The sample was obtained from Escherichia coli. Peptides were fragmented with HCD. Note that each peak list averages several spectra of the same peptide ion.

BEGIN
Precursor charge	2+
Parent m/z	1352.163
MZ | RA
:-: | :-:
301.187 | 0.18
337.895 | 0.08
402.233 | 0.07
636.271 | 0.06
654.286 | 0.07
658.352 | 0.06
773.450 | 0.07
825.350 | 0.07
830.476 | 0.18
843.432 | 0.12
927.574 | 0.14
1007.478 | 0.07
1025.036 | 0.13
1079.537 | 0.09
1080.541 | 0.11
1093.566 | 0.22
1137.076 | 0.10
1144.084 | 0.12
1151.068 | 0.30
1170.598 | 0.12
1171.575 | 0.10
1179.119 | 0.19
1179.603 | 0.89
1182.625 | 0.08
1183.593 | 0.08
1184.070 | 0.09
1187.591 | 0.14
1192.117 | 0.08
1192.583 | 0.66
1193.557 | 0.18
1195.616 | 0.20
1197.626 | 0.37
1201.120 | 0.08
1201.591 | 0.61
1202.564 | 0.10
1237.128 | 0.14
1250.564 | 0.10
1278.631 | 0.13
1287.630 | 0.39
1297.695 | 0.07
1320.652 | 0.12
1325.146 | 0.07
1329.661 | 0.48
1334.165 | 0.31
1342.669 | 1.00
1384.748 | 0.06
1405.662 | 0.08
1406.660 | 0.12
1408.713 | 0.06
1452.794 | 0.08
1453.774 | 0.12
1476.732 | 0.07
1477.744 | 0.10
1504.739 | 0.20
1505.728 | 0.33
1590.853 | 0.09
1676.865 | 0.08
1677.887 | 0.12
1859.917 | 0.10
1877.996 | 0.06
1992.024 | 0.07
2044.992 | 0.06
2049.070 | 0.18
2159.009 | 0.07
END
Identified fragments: 301.187 is y3, 402.233 is y4, 636.271 is b6-H2O, 654.286 is b6, 825.350 is b8, 1007.478 is b10-H2O, 1079.537 is b21 2+, 1171.575 is y23-NH3 2+, 1193.557 is b23-NH3 2+, 1405.662 is b13, 1406.660 is b13 isotope, 1476.732 is a14, 1477.744 is a14 isotope, 1504.739 is b14, 1505.728 is b14 isotope
Call: TQDATHGNSLSHRVPGSIGQNQ[+15.9949]TPGK 0.90
PTMs: oxidation on Q22; Backbone bonds with an ion: 7 of 25; From protein: Large ribosomal subunit protein uL3 (rplC, P60438); Location: 129-154; Stretches of unproven order: T1-H6, G7-N8, S9-R13, P15-N21, P24-K26